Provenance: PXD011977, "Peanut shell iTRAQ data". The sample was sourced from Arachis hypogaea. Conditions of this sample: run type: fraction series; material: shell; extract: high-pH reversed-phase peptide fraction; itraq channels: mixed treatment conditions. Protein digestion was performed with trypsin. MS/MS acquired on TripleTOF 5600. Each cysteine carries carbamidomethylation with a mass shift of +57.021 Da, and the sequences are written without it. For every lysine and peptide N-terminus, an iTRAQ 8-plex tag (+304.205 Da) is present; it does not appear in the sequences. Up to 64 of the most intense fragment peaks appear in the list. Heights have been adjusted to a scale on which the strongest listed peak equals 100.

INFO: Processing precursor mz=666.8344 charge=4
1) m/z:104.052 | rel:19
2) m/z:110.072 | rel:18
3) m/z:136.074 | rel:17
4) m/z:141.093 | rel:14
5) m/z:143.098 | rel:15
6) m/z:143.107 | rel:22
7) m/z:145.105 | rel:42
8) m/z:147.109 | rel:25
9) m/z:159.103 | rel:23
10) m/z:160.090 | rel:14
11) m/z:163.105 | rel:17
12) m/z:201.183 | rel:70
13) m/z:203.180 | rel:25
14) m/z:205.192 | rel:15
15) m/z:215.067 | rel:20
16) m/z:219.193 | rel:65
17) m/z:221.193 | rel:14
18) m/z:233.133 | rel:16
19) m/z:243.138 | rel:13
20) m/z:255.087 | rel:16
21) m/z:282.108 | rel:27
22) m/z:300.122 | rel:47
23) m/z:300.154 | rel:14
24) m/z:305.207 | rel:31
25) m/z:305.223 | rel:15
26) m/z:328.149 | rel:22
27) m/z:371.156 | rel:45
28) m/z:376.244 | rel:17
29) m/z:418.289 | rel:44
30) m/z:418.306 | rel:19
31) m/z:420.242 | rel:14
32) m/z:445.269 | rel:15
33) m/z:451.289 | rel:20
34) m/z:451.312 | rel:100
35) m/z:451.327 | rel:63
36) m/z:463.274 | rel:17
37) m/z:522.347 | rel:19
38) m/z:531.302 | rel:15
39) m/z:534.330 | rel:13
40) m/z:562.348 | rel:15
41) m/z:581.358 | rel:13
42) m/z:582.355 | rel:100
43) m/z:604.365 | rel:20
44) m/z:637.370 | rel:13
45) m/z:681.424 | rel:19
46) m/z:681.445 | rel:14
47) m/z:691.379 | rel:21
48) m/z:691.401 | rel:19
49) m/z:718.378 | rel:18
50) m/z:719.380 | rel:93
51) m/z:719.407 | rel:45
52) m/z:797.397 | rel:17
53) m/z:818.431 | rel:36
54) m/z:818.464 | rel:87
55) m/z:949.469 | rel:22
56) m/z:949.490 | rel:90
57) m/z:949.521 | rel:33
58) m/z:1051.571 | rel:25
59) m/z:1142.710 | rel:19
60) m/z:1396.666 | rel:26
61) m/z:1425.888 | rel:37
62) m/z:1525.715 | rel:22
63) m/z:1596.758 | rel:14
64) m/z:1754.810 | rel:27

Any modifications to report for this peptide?
No, nothing to report.

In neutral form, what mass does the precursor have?
The value is 2663.308 Da, the product of (m/z − 1.00728) and 4.

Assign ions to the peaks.
ion	m/z
cleaved tag	305.207
b1	418.289
y1	451.312
y2	522.347
y3	637.370
y4	797.397
y6-H2O	949.521
b9	1396.666
b10	1525.715
b11	1596.758
b13	1754.810

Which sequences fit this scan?
LLDRDGFCDEATGLCDAK (99%)

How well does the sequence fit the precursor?
m/z calculated: 666.8359. Resulting error: -2.2 ppm.

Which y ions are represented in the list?
y1, y2, y3 and y4.